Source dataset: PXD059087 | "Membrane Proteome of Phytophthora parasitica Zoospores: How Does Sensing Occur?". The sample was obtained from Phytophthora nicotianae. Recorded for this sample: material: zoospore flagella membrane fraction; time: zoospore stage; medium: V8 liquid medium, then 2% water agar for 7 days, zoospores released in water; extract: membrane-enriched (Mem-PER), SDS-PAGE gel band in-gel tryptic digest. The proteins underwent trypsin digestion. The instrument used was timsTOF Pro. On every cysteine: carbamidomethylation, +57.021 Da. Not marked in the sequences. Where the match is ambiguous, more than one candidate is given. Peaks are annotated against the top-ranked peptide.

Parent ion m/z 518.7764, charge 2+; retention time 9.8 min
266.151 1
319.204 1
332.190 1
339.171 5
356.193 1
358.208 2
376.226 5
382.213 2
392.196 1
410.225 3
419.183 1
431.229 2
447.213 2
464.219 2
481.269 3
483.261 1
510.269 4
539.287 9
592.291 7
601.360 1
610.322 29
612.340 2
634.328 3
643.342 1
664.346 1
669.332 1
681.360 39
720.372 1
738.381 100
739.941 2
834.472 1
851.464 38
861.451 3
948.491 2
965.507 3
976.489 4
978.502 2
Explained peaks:
* 376.226 = y4
* 539.287 = y5 +Y
* 610.322 = y6 +A
* 681.360 = y7 +A
* 738.381 = y8 +G
* 851.464 = y9 +L
* 965.507 = y10 +N
* 483.261 = y10(2+)
* 356.193 = b4
* 358.208 = y4-H2O
* 720.372 = y8-H2O
* 948.491 = y10-NH3
* 339.171 = b4-NH3
* 510.269 = precursor-NH3(2+)
Hits:
  ANLGAAYGTAK | 99%
Chemical formula: C45H73N13O15
Calculated monoisotopic mass: 1035.5349 Da
Cleavages seen: 7 of 10
Observed mass: 1035.538 Da